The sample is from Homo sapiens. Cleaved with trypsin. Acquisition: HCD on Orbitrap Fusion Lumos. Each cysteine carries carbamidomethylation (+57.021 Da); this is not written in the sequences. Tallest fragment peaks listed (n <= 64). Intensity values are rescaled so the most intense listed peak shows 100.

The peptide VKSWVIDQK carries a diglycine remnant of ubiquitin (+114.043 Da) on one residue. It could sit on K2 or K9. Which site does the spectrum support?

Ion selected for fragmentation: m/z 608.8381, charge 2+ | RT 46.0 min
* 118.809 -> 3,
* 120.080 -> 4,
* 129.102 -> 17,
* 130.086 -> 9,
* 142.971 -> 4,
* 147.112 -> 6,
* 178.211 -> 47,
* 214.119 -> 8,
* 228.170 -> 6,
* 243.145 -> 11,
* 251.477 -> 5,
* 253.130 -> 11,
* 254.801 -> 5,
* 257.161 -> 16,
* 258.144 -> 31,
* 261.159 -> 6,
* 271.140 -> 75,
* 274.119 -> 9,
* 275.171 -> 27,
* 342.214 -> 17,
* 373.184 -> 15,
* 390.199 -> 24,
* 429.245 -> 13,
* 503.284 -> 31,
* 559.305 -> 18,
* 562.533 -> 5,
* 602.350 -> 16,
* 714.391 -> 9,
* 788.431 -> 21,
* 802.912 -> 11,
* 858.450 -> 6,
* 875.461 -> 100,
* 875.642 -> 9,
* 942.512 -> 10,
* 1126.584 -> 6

The answer is K2, corresponding to VK(gg)SWVIDQK. On the basis of y2 at 275.171, y4 at 503.284 and y7 at 875.461, the site that fits is K2, not K9.

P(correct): 99%
Peak annotations:
y1 +K	147.112
y2 +Q	275.171
y3 +D	390.199
y4 +I	503.284
y5 +V	602.350
y6 +W	788.431
y7 +S	875.461
y8 2+ +K(gg)	559.305
b2 +VK(gg)	342.214
b3 +S	429.245
b5 +WV	714.391
b7 +ID	942.512
y1-H2O	129.102
y1-NH3	130.086
y2-H2O	257.161
y2-NH3	258.144
SW internal	274.119